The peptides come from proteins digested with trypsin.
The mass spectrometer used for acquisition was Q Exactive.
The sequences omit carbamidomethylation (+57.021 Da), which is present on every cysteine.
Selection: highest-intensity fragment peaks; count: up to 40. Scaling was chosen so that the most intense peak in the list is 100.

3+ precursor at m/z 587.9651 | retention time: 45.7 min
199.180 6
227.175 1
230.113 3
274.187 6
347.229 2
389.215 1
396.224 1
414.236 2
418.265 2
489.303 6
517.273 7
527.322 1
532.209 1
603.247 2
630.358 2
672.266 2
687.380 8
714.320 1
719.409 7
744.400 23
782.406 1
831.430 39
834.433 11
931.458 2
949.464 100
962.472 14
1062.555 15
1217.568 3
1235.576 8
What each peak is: y2 +VR 274.19 | y3 +D 389.22 | y4 +Q 517.27 | y5 +I 630.36 | y6 +G 687.38 | y7 +G 744.40 | y8 +S 831.43 | y9 +M 962.47 | y12 +GSE 1235.58 | b3 +SAA 230.11 | b5 +IA 414.24 | b6 +L 527.32 | b10 931.46 | y12-H2O 1217.57 | b5-H2O 396.22 | b9-H2O 782.41
Ranked matches:
1. SAAIALGSEMSGGIQDVR - near certain
Mods: none; Molecular formula: C72H124N22O27S; Error: +0.4 ppm; Matched intensity: 43%; Bonds covered: 11 of 17; Precursor neutral mass: 1760.873 Da